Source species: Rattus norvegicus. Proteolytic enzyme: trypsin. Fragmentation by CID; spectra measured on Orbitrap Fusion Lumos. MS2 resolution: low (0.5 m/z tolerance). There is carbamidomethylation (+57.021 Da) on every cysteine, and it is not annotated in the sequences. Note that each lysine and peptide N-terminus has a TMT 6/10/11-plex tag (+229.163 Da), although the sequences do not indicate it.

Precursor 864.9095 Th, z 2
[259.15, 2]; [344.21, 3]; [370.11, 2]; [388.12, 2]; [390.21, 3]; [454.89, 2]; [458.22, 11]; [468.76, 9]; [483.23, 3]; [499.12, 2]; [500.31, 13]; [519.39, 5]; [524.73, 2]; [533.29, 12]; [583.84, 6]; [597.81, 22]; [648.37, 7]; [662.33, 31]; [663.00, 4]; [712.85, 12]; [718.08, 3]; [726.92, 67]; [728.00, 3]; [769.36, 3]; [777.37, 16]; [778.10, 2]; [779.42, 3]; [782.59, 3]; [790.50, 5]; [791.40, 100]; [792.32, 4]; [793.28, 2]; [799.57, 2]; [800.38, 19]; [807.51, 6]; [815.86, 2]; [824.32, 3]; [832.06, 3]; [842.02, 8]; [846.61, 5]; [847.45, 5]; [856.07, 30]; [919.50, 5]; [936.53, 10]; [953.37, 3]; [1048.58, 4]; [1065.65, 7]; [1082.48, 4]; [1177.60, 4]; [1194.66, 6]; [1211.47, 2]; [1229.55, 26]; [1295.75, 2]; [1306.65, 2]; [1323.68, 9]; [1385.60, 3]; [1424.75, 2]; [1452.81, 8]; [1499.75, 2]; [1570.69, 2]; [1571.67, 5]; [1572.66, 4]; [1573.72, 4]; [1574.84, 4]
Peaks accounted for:
1229.55	y10
1385.60	y11
344.21	b1
500.31	b2
807.51	b5
936.53	b6
468.76	b6²⁺
1065.65	b7
533.29	b7²⁺
1194.66	b8
597.81	b8²⁺
1323.68	b9
662.33	b9²⁺
1452.81	b10
726.92	b10²⁺
791.40	b11²⁺
259.15	y2-H2O
388.12	y3-H2O
1211.47	y10-H2O
483.23	b2-NH3
790.50	b5-NH3
919.50	b6-NH3
1048.58	b7-NH3
1177.60	b8-NH3
1306.65	b9-NH3
1295.75	a9
1424.75	a10
856.07	precursor-H2O²⁺
Assignment: NRPPLEEEEEEE - 99%
Mods: only the fixed ones; Precursor error: -0.5 ppm; Matched intensity: 70%; Neutral mass: 1727.804 Da; Order not shown by the fragments: P3-L5